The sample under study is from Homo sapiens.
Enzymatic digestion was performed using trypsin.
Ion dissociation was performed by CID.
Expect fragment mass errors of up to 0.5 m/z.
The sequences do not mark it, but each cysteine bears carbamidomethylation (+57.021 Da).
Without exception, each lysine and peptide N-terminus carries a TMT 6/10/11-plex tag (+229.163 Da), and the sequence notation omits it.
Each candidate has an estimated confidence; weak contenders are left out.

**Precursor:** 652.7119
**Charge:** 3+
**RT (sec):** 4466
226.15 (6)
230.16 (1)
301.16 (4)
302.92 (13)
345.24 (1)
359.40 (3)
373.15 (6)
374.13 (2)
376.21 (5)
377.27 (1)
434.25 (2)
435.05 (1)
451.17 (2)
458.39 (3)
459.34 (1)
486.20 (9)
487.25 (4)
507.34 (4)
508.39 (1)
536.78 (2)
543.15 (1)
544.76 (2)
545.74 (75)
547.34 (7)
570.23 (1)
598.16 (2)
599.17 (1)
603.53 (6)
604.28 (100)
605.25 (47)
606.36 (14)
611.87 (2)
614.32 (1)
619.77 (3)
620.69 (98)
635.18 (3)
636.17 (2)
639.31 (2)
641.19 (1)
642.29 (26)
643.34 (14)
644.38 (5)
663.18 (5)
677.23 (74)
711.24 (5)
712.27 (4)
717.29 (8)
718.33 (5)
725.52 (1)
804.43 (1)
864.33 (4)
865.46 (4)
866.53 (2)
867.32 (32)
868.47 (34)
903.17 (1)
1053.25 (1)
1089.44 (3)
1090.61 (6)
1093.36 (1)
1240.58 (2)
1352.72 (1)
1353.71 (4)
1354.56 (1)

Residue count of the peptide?
13 residues long.

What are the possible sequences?
APPFPQPQFIPMK (prob. 99%)

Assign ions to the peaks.
ion	m/z
b1	301.16
y3^2	302.92
y4^2	359.40
y1	376.21
y1 iso1	377.27
b6^2	434.25
y2	507.34
y2 iso1	508.39
y7^2	545.74
y3	604.28
y3 iso1	605.25
b9^2	620.69
b4	642.29
b4 iso1	643.34
b10^2	677.23
y4	717.29
y4 iso1	718.33
y5	864.33
b6	867.32
y7	1089.44
b10	1352.72

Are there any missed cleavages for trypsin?
No site was missed.